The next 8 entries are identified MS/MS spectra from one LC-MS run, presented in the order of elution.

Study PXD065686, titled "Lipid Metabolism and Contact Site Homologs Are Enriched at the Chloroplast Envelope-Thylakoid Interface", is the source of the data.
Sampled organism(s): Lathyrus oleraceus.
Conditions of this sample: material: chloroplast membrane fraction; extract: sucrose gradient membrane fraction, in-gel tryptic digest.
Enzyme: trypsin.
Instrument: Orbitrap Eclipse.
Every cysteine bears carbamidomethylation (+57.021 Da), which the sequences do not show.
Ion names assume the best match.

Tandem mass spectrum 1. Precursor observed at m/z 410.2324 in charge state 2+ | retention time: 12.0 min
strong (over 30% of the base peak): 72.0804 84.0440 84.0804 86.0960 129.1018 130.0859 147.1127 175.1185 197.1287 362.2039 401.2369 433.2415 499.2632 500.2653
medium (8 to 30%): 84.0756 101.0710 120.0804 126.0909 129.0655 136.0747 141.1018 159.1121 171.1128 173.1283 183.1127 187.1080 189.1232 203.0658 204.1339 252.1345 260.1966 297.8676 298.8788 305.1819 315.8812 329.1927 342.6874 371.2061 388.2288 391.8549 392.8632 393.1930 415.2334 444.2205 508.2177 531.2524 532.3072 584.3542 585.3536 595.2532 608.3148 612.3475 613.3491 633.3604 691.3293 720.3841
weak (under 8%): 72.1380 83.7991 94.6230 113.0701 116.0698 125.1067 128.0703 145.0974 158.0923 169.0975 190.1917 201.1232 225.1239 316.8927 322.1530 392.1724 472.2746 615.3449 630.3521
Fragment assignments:
ion	m/z
y1	147.1127
y2	204.1339
y3	305.1819
y4	362.2039
y5	433.2415
y6	532.3072
y7	633.3604
y8	720.3841
b2	187.1080
y1-H2O	129.1018
y1-NH3	130.0859
y5-H2O	415.2334
y7-H2O	615.3449
b2-H2O	169.0975
a2	159.1121
Imm-V	72.0804
Imm-K-NH3	84.0804
Best match: VSTVAGTGK
ID confidence: confident
Monoisotopic mass: 818.4498 Da | Share of listed intensity explained: 38%

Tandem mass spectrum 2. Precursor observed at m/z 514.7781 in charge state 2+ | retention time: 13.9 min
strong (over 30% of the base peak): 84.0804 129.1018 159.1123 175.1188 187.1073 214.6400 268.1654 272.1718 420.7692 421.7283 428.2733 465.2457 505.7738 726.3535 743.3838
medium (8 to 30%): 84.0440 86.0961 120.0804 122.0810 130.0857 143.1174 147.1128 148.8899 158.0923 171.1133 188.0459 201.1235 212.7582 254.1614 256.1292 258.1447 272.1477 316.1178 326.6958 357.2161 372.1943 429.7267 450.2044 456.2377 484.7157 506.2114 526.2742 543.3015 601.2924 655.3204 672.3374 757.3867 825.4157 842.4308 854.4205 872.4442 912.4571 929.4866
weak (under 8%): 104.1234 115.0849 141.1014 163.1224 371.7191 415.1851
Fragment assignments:
ion	m/z
y1	175.1188
y2	272.1718
y3	428.2733
y4	543.3015
y5	672.3374
y6	743.3838
y6++	372.1943
y7++	421.7283
y8	929.4866
y8++	465.2457
b2	187.1073
b4	357.2161
b6	601.2924
b7	757.3867
y1-NH3	158.0923
y2-H2O	254.1614
y4-NH3	526.2742
y5-NH3	655.3204
y6-NH3	726.3535
y7-NH3	825.4157
y8-NH3	912.4571
y8-H2O++	456.2377
b3-H2O	268.1654
a2	159.1123
parent-H2O++	505.7738
internal VA-CO	143.1174
internal VA	171.1133
internal SVA	258.1447
internal VAED	415.1851
Imm-E-H2O	84.0440
Best match: VSVAEDRPR
ID confidence: confident
Monoisotopic mass: 1027.5411 Da | Share of listed intensity explained: 66%

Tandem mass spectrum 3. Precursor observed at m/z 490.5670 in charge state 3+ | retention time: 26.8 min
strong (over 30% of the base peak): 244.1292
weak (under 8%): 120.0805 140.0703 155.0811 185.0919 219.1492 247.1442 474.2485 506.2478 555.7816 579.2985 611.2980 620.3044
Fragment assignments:
ion	m/z
y8++	506.2478
y9++	555.7816
y10++	620.3044
y2-H2O	244.1292
y8-CH4SO++	474.2485
y10-H2O++	611.2980
Best match: ETEVM[+15.9949]LKDVM[+15.9949]DK
ID confidence: probable
Monoisotopic mass: 1468.6789 Da | Share of listed intensity explained: 86%

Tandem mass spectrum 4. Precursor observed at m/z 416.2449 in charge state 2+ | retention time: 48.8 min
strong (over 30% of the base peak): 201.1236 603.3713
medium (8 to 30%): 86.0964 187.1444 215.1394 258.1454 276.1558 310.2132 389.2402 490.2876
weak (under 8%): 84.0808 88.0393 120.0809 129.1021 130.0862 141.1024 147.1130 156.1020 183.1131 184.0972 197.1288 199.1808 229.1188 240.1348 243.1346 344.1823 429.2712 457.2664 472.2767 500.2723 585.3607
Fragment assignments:
ion	m/z
y1	147.1130
y2	276.1558
y3	389.2402
y4	490.2876
y5	603.3713
b2	229.1188
y1-H2O	129.1021
y1-NH3	130.0862
y2-H2O	258.1454
y4-H2O	472.2767
y5-H2O	585.3607
a1	88.0393
a2	201.1236
internal IT-CO	187.1444
internal IT-H2O	197.1288
internal IT	215.1394
internal LE	243.1346
internal TLE	344.1823
internal ITLE	457.2664
Imm-K-NH3	84.0808
Imm-L/I	86.0964
Best match: DIITLEK
ID confidence: confident
Monoisotopic mass: 830.4749 Da | Share of listed intensity explained: 89%

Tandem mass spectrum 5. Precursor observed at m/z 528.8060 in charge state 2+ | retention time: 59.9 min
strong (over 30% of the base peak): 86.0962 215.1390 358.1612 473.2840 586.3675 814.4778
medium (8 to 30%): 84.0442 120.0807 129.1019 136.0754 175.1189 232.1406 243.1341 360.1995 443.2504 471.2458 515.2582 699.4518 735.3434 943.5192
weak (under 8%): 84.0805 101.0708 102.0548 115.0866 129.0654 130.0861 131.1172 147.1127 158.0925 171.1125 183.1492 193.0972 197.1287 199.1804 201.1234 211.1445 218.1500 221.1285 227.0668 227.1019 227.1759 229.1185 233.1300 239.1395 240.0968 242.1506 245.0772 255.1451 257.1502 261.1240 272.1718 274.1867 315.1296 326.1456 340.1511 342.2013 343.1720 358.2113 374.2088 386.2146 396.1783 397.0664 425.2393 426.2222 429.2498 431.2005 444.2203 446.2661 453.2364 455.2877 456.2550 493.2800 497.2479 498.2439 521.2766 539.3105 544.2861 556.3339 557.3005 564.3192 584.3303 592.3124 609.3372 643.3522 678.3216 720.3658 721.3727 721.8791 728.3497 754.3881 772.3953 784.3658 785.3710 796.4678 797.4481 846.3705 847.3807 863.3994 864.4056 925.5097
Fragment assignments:
ion	m/z
y1	175.1189
y2	232.1406
y3	360.1995
y4	473.2840
y5	586.3675
y6	699.4518
y7	814.4778
y8	943.5192
b2	243.1341
b3	358.1612
b4	471.2458
b5	584.3303
y1-NH3	158.0925
y3-NH3	343.1720
y4-NH3	456.2550
y7-H2O	796.4678
y7-NH3	797.4481
y8-H2O	925.5097
b3-H2O	340.1511
b4-H2O	453.2364
a2	215.1390
a4	443.2504
a5	556.3339
internal LL-CO	199.1804
internal DL-CO	201.1234
internal ED-H2O	227.0668
internal LL	227.1759
internal DL	229.1185
internal IQ	242.1506
internal ED	245.0772
internal DLL	342.2013
internal DLLI	455.2877
Imm-E-H2O	84.0442
Imm-L/I	86.0962
Imm-Q	101.0708
Imm-E	102.0548
Best match: LEDLLIQGR
ID confidence: confident
Monoisotopic mass: 1055.5975 Da | Share of listed intensity explained: 70%

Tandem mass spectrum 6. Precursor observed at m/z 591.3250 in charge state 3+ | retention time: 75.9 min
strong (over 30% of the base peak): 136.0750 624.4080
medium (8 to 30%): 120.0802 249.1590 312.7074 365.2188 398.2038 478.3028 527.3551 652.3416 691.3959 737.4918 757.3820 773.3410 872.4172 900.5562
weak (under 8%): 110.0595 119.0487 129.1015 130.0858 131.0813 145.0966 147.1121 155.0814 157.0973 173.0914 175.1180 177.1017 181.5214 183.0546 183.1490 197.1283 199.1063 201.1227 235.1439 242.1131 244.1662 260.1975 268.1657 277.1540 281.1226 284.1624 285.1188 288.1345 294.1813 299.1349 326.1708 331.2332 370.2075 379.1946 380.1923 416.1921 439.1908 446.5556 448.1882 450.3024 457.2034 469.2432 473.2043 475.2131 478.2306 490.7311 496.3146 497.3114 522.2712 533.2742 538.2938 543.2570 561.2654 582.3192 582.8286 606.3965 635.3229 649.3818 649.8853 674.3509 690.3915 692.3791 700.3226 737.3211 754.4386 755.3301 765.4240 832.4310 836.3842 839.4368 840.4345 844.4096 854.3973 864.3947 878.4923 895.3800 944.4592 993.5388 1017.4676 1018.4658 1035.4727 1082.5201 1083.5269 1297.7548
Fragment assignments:
ion	m/z
y1	147.1121
y2	260.1975
y3	331.2332
y5	527.3551
y6	624.4080
y6++	312.7074
y7	737.4918
y8	900.5562
y13	1297.7548
y13++	649.3818
b2	173.0914
b6	475.2131
b10	773.3410
b11	872.4172
b12	1035.4727
y1-H2O	129.1015
y1-NH3	130.0858
b2-H2O	155.0814
b3-H2O	242.1131
b4-H2O	299.1349
b6-H2O	457.2034
b10-H2O	755.3301
b11-H2O	854.3973
b12-H2O	1017.4676
a2	145.0966
internal GV	157.0973
internal PV	197.1283
internal YL-CO	249.1590
internal PVA	268.1657
internal YL	277.1540
internal PPV	294.1813
internal PPVA	365.2188
internal PGSGV	398.2038
internal PPVAL	478.3028
internal PGSGVY	561.2654
Imm-Y	136.0750
y13++ isotope	649.8853
b12-H2O isotope	1018.4658
Best match: ATSGSAPGSGVYLPPVALK
ID confidence: confident
Monoisotopic mass: 1770.9516 Da | Share of listed intensity explained: 61%

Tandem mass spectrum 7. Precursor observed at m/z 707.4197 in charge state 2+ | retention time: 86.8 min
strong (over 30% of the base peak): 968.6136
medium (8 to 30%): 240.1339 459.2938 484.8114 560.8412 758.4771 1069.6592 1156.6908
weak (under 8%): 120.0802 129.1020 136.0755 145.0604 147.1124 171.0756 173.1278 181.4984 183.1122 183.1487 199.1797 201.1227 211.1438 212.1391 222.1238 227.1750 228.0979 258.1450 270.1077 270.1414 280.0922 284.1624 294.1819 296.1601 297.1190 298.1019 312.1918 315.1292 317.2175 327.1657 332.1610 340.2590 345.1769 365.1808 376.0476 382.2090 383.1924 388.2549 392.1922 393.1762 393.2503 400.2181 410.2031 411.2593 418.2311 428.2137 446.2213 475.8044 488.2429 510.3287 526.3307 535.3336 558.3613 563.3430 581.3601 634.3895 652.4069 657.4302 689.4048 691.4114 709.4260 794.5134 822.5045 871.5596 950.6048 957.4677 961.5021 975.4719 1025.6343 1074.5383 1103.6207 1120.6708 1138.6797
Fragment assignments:
ion	m/z
y1	147.1124
y3	317.2175
y4	388.2549
y5	459.2938
y6	558.3613
y7	657.4302
y8	758.4771
y9	871.5596
y10	968.6136
y10++	484.8114
y11	1069.6592
y11++	535.3336
y12	1156.6908
b2	145.0604
b3	258.1450
b4	345.1769
b5	446.2213
y1-H2O	129.1020
y10-H2O	950.6048
y10-H2O++	475.8044
y11-H2O++	526.3307
y12-H2O	1138.6797
b3-H2O	240.1339
b4-H2O	327.1657
b5-H2O	428.2137
a5	418.2311
internal SL-CO	173.1278
internal SL-H2O	183.1122
internal PL-CO	183.1487
internal SL	201.1227
internal PL	211.1438
internal TPL-H2O	294.1819
internal TPL	312.1918
internal PLTV	411.2593
internal PLTVV	510.3287
Best match: GSLSTPLTVVAAGLK
ID confidence: confident
Monoisotopic mass: 1412.8239 Da | Share of listed intensity explained: 68%

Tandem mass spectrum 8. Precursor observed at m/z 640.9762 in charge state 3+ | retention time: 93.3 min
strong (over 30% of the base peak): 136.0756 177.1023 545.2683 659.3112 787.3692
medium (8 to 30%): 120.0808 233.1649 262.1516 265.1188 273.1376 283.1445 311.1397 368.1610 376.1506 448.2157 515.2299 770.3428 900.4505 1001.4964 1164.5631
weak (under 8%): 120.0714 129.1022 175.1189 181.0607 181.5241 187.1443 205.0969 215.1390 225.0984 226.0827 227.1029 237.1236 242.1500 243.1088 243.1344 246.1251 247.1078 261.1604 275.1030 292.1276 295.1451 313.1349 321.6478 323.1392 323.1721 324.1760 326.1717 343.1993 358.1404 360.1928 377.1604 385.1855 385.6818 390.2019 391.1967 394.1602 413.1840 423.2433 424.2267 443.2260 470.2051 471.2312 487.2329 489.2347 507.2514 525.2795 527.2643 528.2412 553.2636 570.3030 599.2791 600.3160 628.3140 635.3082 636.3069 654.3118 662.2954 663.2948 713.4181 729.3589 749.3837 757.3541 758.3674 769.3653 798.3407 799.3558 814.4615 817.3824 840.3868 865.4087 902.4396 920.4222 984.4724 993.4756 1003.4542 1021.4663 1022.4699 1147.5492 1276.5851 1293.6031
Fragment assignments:
ion	m/z
y1	175.1189
y2	262.1516
y3	391.1967
y4	448.2157
y5	545.2683
y5++	273.1376
y6	659.3112
y7	787.3692
y8	900.4505
y9	1001.4964
y10	1164.5631
y11	1293.6031
b2	205.0969
b3	368.1610
b4	515.2299
b5	628.3140
b6	757.3541
b7	920.4222
b8	1021.4663
y5-NH3	528.2412
y6-NH3++	321.6478
y7-H2O	769.3653
y7-NH3	770.3428
y7-H2O++	385.1855
y9-NH3	984.4724
y10-NH3	1147.5492
y11-NH3	1276.5851
b8-H2O	1003.4542
a2	177.1023
a4	487.2329
a5	600.3160
a6	729.3589
a8	993.4756
internal TL-CO	187.1443
internal TL	215.1390
internal FI-CO	233.1649
internal YT-CO	237.1236
internal LQ	242.1500
internal QN	243.1088
internal IE	243.1344
internal YT-H2O	247.1078
internal FI	261.1604
internal YT	265.1188
internal FY-CO	283.1445
internal FY	311.1397
internal TLQ	343.1993
internal EYT-H2O	376.1506
internal FIE	390.2019
internal EYT	394.1602
internal YFI	424.2267
internal YFIE	553.2636
Imm-F	120.0808
Imm-Y	136.0756
Best match: GFYFIEYTLQNPGESR
ID confidence: confident
Monoisotopic mass: 1919.9054 Da | Share of listed intensity explained: 82%